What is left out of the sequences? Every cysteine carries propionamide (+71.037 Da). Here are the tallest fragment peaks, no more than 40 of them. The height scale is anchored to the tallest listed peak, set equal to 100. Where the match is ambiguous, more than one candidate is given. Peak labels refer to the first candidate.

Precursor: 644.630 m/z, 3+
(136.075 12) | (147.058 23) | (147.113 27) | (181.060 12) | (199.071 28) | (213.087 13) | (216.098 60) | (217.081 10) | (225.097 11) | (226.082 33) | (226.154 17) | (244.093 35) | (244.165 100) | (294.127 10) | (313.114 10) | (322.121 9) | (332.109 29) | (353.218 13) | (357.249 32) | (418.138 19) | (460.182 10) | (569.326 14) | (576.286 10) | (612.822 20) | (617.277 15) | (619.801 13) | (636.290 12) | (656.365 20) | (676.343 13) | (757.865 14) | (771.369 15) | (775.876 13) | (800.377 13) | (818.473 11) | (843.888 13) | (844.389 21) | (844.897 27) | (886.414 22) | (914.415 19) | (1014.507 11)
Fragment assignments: no assignments
Plausible peptides: not identified

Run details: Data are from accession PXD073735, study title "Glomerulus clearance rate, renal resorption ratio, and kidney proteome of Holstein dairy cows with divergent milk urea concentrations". The biological material was derived from Bos taurus. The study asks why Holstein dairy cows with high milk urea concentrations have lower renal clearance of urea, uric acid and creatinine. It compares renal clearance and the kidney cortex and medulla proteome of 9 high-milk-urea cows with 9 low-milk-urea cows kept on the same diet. Proteolysis was carried out with trypsin. Instrument | Q Exactive HF.